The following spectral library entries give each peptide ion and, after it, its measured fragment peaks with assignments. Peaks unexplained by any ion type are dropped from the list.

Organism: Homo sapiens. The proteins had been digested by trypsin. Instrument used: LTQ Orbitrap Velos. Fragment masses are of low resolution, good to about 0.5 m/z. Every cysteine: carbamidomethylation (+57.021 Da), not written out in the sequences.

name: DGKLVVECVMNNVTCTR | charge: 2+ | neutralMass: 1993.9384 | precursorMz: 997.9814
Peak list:
396.1   10 = b_4-H2O+
414.3   9 = b_4+
436.1   15 = y_3+
537.3   44 = y_4+
594.3   8 = b_6-H2O+
612.3   15 = b_6+
636.2   17 = y_5+
723.3   6 = b_7-H2O+
741.4   13 = b_7+
750.3   18 = y_6+
847.3   10 = y_7-NH3+
864.3   45 = y_7+
865.4   9 = y_7+ isotope
901.4   8 = b_8+
940.4   62 = y_16++
977.3   7 = y_8-H2O+
978.4   13 = y_8-NH3+
1094.3   32 = y_9+
1245.5   7 = b_11+
1254.4   75 = y_10+
1255.5   19 = y_10+ isotope
1365.5   7 = y_11-H2O+
1366.4   8 = y_11-NH3+
1383.4   92 = y_11+
1384.4   18 = y_11+ isotope
1458.5   32 = b_13+
1459.5   8 = b_13+ isotope
1482.5   100 = y_12+
1483.5   30 = y_12+ isotope
1581.6   35 = y_13+
1582.5   9 = y_13+ isotope
1719.6   8 = b_15+
1720.6   7 = b_15+ isotope
Conf.: 99%

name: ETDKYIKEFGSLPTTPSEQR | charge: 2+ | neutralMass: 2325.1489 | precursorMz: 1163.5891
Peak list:
616.3   29 = y_5+
637.2   6 = b_5+
717.2   5 = y_6+
732.2   11 = b_6-H2O+
750.5   5 = b_6+
860.2   7 = b_7-H2O+
915.3   100 = y_8+
916.5   33 = y_8+ isotope
981.9   10 = y_17-H2O++
991.2   96 = y_17++
1028.3   20 = y_9+
1048.4   6 = y_18++
1099.3   11 = y_19++
1115.6   14 = y_10+
1136.4   17 = b_9-H2O+
1137.3   18 = b_9-NH3+
1193.4   6 = b_10-H2O+
1280.5   8 = b_11-H2O+
1319.4   24 = y_12+
1320.6   21 = y_12+ isotope
1383.7   5 = a_12+
1393.5   24 = b_12-H2O+
1394.5   17 = b_12-H2O+ isotope
1411.4   43 = b_12+
1412.6   16 = b_12+ isotope
1448.6   25 = y_13+
1449.6   8 = y_13+ isotope
1576.6   32 = y_14+
1577.6   24 = y_14+ isotope
1689.7   5 = y_15+
1692.7   14 = b_15-H2O+
1852.7   7 = y_16+
Conf.: 99%